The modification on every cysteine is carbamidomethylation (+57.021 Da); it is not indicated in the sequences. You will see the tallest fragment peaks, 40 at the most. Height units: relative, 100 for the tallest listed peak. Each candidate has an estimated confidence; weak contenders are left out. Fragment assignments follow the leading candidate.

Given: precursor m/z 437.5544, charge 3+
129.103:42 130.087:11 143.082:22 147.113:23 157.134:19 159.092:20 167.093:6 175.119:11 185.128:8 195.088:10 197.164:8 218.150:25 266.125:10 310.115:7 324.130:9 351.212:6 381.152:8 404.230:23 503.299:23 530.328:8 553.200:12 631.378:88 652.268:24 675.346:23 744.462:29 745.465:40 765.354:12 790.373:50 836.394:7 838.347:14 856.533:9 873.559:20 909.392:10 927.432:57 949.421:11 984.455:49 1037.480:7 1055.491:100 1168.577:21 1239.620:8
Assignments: 147.113 = y1 +K, 218.150 = y2 +A, 404.230 = y3 +W, 503.299 = y4 +V, 675.346 = y6 +GN(deam), 790.373 = y7 +D, 927.432 = y8 +H, 984.455 = y9 +G, 1055.491 = y10 +A, 1168.577 = y11 +I, 1239.620 = y12 +A, 143.082 = b2 +AA, 129.103 = y1-18, 130.087 = y1-17, 1037.480 = y10-18, 157.134 = AI-28 internal, 167.093 = GH-28 internal, 185.128 = AI internal, 195.088 = GH internal, 266.125 = AGH internal, 310.115 = GHD internal, 381.152 = AGHD internal, 159.092 = imm W
Peptide: AAIAGHDGN(deam)VWAK
Match confidence: 98%
Close rivals: none
Modified residues: deamidation on N9 | Molecular formula: C58H87N17O18 | Monoisotopic mass: 1309.6415 Da | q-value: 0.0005

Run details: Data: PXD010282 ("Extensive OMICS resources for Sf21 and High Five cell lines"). The study covers Spodoptera frugiperda and Trichoplusia ni. The sample: strain: High Five; material: cells; extract: tryptic peptides, high pH reversed-phase prefractionated; method: MaxQuant Andromeda peak list, HCD FTMS. Enzyme used for proteolysis: trypsin. Multiply charged fragments may be listed at their singly charged m/z, since the data were charge-deconvoluted.